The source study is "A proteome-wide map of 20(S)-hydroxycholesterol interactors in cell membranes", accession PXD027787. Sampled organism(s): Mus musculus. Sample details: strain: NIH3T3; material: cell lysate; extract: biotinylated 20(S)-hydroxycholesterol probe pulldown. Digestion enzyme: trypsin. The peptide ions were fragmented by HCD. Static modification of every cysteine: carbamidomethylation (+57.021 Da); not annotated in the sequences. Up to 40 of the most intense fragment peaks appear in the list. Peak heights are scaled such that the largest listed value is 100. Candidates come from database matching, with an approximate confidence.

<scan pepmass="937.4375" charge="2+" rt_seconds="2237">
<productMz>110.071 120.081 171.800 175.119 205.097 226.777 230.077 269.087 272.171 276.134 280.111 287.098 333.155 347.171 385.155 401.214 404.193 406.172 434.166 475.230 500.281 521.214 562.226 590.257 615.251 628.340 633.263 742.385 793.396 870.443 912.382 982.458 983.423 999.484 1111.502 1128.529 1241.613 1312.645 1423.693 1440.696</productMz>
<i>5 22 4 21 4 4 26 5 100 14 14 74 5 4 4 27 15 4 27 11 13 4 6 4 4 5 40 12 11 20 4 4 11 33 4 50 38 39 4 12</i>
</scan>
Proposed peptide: (+43.01)-DAGFQALEEQNQVEPR, good
Mods: carbamylation on the N-terminus
Formula: C78H120N24O30
Calculated monoisotopic mass: 1872.8602 Da
Precursor mass error: +0.1 ppm
Intensity explained: 89%
Bond coverage: 14 of 15
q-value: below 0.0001
Protein: Golgi integral membrane protein 4 (Golim4, Q8BXA1)
Measured neutral mass: 1872.860 Da
Explained peaks: 120.081 = F immonium, 175.119 = y1+, 205.097 = int(GF), 230.077 = b2+, 269.087 = b3-H2O+, 272.171 = y2+, 276.134 = int(FQ), 287.098 = b3+, 333.155 = int(GFQ), 347.171 = int(FQA), 401.214 = y3+, 404.193 = int(AGFQ), 406.172 = a4+, 434.166 = b4+, 500.281 = y4+, 562.226 = b5+, 615.251 = b6-H2O+, 628.340 = y5+, 633.263 = b6+, 742.385 = y6+, 870.443 = y7+, 982.458 = y8-NH3+, 999.484 = y8+, 1111.502 = y9-NH3+, 1128.529 = y9+, 1241.613 = y10+, 1312.645 = y11+, 1423.693 = y12-NH3+, 1440.696 = y12+